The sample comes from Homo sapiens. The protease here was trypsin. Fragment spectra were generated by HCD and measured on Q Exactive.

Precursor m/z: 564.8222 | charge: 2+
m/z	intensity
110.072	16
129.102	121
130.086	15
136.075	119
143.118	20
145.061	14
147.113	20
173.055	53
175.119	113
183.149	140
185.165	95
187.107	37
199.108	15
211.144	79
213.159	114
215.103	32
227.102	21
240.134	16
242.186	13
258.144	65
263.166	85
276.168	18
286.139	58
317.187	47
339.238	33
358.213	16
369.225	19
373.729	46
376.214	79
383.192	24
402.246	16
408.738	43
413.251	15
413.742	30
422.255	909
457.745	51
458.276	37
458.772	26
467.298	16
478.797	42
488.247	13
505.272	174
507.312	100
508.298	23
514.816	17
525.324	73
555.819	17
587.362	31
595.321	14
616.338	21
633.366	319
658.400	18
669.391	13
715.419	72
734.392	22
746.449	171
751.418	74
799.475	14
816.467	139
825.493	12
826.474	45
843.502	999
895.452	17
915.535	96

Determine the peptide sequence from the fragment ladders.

At charge 2+, a precursor m/z of 564.8222 gives a neutral mass of 1127.630 Da.

Starting from water plus a proton (19.018), the y series reads from the C-terminus:
y1 175.119: +156.101 = R
y2 276.168: +101.049 = T
y4 505.272: +229.104 = a mass that would fit Q + T
y5 633.366: +128.094 = K
y6 746.449: +113.083 = L/I
y7 843.502: +97.053 = P
Gap from the last y ion to MH+: 285.14 = a mass that would fit E + R, or V + W

Starting from a proton (1.007), the b series reads from the N-terminus:
b2 173.055: +172.048 = a mass that would fit D + G
b3 286.139: +113.084 = L/I
b4 383.192: +97.053 = P

Reading, N- to C-terminus: (172.048 Da)LPLK(229.104 Da)TR (unresolved stretches are given as masses). Read L as L or I.

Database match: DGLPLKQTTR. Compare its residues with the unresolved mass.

DG accounts for the 172.048 gap (calc. 172.048).
QT accounts for the 229.104 gap (calc. 229.106).
The peptide's calculated mass is 1127.630 Da.

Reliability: 0.99
Marked peaks:
- a2, 145.061
- b2, 173.055
- y1, 175.119
- internal LP-CO, 183.149
- internal LP, 211.144
- internal LK, 242.186
- a3, 258.144
- y2, 276.168
- b3, 286.139
- y5^2, 317.187
- internal PLK, 339.238
- y6^2, 373.729
- b4, 383.192
- y7-H2O^2, 413.251
- y7-NH3^2, 413.742
- y7^2, 422.255
- internal PLKQ, 467.298
- y8^2, 478.797
- y4-NH3, 488.247
- y4, 505.272
- y9^2, 507.312
- precursor-H2O^2, 555.819
- y5-NH3, 616.338
- y5, 633.366
- internal PLKQTT, 669.391
- y6, 746.449
- y7-H2O, 825.493
- y7-NH3, 826.474
- y7, 843.502